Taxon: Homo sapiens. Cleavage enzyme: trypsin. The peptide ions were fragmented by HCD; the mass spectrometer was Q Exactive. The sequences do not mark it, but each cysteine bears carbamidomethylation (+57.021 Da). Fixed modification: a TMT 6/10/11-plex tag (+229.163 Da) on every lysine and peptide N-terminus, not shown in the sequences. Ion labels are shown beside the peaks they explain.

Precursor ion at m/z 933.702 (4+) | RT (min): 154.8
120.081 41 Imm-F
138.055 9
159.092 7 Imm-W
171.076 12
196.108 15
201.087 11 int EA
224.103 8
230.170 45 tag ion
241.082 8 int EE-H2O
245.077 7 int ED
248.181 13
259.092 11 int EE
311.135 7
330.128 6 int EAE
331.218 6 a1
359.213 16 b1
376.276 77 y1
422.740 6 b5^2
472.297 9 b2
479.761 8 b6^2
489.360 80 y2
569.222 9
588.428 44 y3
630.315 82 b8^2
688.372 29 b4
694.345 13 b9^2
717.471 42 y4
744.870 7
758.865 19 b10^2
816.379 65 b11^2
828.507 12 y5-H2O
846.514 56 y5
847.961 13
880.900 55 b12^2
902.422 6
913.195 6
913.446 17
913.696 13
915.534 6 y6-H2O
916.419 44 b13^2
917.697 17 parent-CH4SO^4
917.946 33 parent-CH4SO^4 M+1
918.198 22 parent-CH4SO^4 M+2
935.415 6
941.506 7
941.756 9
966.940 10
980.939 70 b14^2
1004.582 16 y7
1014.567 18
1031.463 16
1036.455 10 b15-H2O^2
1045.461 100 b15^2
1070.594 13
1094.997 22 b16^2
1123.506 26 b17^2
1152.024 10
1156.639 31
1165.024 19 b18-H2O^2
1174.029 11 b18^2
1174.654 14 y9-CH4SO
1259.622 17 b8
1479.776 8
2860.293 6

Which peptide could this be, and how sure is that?
ELTDRNWDQEDEAEEVGTFSM(ox)ASEEVLK
Certainty: 90%

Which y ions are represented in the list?
y1, y2, y3, y4, y5 and y7.